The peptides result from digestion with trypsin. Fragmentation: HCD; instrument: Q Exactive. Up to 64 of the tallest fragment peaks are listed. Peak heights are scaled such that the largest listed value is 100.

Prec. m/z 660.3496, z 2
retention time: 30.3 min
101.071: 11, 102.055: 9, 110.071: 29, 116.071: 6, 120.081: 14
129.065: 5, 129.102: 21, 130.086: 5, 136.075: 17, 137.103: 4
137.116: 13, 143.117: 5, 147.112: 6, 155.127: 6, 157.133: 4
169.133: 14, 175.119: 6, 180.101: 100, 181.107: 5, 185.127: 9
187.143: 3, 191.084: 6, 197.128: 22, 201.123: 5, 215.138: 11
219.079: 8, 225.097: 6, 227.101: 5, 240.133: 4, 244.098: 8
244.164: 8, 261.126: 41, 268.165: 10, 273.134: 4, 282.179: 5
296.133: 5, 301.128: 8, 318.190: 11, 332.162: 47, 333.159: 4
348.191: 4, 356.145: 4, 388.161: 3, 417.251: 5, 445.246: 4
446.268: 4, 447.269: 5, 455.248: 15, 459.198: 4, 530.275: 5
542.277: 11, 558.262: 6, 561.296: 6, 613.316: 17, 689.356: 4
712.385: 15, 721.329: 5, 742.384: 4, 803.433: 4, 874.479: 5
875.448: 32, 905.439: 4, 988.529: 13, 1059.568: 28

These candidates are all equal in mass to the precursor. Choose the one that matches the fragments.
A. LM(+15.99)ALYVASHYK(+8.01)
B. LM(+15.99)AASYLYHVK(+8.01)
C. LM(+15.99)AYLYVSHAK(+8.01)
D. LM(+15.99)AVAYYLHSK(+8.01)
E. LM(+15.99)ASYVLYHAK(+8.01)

Answer: A
b and y ions matched to peaks: 12 for A, 5 for B, 6 for C, 5 for D and 5 for E.

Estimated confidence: 0.99
Interpreted peaks: 110.071 -> H immonium, 136.075 -> Y immonium, 137.116 -> y1-H2O, 155.127 -> y1, 157.133 -> int AL-CO, 185.127 -> int AL, 191.084 -> int M(+15.99)A-CO, 197.128 -> b2-CH4SO, 219.079 -> int M(+15.99)A, 225.097 -> int SH, 261.126 -> b2, 268.165 -> b3-CH4SO, 273.134 -> int HY-CO, 296.133 -> int ASH, 301.128 -> int HY, 318.190 -> y2, 332.162 -> b3, 348.191 -> int ALY, 388.161 -> int SHY, 417.251 -> a4, 445.246 -> b4, 455.248 -> y3, 459.198 -> int ASHY, 542.277 -> y4, 613.316 -> y5, 712.385 -> y6, 875.448 -> y7, 988.529 -> y8, 1059.568 -> y9